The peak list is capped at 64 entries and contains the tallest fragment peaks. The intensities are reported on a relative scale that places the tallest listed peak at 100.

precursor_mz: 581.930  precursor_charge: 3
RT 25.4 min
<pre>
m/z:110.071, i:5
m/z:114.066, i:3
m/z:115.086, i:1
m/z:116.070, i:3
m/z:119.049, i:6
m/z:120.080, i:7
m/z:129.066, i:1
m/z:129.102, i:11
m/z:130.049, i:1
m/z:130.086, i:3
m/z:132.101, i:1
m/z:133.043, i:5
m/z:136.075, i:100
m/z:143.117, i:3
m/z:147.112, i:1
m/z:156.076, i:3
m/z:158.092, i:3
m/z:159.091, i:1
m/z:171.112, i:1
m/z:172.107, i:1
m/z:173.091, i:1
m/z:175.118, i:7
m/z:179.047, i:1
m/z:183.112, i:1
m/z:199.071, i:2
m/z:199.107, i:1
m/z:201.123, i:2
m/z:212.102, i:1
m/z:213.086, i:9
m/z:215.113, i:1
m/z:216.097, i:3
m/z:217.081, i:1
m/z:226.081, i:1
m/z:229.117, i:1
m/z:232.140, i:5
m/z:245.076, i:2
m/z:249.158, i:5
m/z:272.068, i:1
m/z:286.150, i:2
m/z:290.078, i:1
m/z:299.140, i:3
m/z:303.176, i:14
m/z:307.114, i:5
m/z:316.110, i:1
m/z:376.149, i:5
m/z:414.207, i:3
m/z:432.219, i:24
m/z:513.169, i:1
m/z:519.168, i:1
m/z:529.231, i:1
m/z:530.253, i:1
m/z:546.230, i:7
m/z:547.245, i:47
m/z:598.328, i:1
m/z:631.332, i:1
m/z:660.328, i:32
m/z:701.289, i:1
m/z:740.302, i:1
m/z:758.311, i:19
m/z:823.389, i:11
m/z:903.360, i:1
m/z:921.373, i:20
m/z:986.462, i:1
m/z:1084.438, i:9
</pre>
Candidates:
  KQC[Carbamidomethyl]EPDYYLDEAGR: 90%
Formula: C74H110N20O27S
Calculated monoisotopic mass: 1742.7570 Da
Matched intensity: 81%
Protein: Tumor necrosis factor receptor superfamily member 8 (TNFRSF8, P28908)
Location: 242-255
Protein's organism: Homo sapiens
Labelled peaks:
175.118,y_1
232.140,y_2
303.176,y_3
432.219,y_4
547.245,y_5
660.328,y_6
823.389,y_7
986.462,y_8
546.230,b_4
758.311,b_6
921.373,b_7
1084.438,b_8
158.092,y_1-NH3
215.113,y_2-NH3
286.150,y_3-NH3
414.207,y_4-H2O
529.231,y_5-H2O
120.080,b_2-H2O(2+)
740.302,b_6-H2O
903.360,b_7-H2O
129.066,internal AG
201.123,internal LD-CO
213.086,internal PD
217.081,internal DE-CO
229.117,internal LD
245.076,internal DE
272.068,internal C[Carbamidomethyl]E-H2O
290.078,internal C[Carbamidomethyl]E
316.110,internal DEA
376.149,internal PDY
133.043,C(cam) immonium
136.075,Y immonium

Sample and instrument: Source organism: Homo sapiens. Recorded for this sample: material: urine; clinical group: healthy; extract: protein fraction (ultrafiltration retentate, digested); fraction: fraction 6; method: LC-MS/MS, Q Exactive. Acquired with HCD fragmentation.